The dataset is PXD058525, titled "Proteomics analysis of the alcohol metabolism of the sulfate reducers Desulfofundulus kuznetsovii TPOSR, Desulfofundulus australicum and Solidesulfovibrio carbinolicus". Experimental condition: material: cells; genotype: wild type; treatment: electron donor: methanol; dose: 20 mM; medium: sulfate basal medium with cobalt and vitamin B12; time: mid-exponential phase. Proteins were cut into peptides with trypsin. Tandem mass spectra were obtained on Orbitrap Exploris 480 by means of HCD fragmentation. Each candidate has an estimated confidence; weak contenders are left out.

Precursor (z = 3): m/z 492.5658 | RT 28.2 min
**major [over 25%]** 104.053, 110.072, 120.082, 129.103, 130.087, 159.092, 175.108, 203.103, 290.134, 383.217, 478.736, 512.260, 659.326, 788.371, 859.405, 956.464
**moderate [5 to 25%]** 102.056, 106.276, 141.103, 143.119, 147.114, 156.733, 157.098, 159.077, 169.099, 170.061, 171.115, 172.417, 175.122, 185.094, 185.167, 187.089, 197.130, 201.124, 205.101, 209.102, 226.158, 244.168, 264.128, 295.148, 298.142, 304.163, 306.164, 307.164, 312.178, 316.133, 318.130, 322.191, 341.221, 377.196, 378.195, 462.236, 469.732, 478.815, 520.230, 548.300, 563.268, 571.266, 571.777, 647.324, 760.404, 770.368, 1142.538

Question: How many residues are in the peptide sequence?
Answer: 12 residues.

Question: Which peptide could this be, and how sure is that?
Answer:
- TTMWPAEFEAHR | 0.99

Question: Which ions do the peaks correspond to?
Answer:
- immonium E, 102.06
- immonium M, 104.05
- immonium H, 110.07
- immonium F, 120.08
- int. PA-CO, 141.10
- immonium W, 159.09
- int. PA, 169.10
- a_2, 175.11
- y_1, 175.12
- b_2-H2O, 185.09
- b_2, 203.10
- int. AH, 209.10
- int. MW-CO, 290.13
- y_2-NH3, 295.15
- int. PAE, 298.14
- y_2, 312.18
- b_3-H2O, 316.13
- int. MW, 318.13
- y_3, 383.22
- y_8-H2O++, 469.73
- y_8++, 478.74
- y_4, 512.26
- b_4, 520.23
- y_9-NH3++, 563.27
- y_9++, 571.78
- y_5, 659.33
- y_6-H2O, 770.37
- y_6, 788.37
- y_7, 859.41
- y_8, 956.46
- y_9, 1142.54

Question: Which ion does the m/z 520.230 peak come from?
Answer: The ion observed at m/z 520.230 is b_4. It represents the first 4 residues (TTMW), charge 1+.

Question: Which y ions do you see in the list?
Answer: y1, y2, y3, y4, y5, y6, y7, y8 and y9.

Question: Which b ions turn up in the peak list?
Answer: b2 and b4.

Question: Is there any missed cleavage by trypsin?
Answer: It has none.